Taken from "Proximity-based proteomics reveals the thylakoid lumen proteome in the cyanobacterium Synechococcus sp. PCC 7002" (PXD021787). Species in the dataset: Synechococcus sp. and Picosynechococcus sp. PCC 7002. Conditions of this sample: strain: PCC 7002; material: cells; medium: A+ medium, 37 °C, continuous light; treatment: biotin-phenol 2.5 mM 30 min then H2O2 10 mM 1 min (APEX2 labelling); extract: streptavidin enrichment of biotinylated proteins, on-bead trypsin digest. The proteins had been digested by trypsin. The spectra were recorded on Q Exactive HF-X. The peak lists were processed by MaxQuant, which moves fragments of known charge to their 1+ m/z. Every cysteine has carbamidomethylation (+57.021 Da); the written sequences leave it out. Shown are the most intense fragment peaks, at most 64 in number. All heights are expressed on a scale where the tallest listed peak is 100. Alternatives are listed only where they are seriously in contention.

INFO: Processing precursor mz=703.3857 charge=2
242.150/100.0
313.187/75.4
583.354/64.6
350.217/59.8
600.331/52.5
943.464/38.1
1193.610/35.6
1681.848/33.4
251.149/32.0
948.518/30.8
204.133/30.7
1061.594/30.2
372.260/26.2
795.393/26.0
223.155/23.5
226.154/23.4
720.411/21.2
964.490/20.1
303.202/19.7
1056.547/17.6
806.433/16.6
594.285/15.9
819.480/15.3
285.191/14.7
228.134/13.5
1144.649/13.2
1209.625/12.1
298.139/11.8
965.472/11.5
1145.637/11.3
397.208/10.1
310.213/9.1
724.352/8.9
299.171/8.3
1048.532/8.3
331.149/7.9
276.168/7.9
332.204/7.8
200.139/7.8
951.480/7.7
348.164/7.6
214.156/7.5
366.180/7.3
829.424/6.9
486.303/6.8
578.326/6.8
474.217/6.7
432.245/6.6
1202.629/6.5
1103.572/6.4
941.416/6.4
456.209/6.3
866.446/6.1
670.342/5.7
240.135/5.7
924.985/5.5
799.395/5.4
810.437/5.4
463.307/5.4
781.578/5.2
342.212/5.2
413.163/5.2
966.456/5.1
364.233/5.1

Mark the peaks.
204.13  y2+ +GK
303.20  y3+ +V
432.25  y4+ +E
600.33  y6+ +PA
943.46  y9+ +DID
1056.55  y10+ +I
1193.61  y11+ +H
350.22  b3+ +VIH
463.31  b4+ +I
578.33  b5+ +D
806.43  b7+ +ID
1103.57  b10+ +PAE
1202.63  b11+ +V
285.19  y3-H2O+
810.44  y8-H2O+
332.20  b3-H2O+
298.14  int(PAE)
364.23  int(IHI)
397.21  int(IDPA)
413.16  int(DPAE)

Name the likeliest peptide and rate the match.
1. VIHIDIDPAEVGK (0.99)

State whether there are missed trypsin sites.
There are none.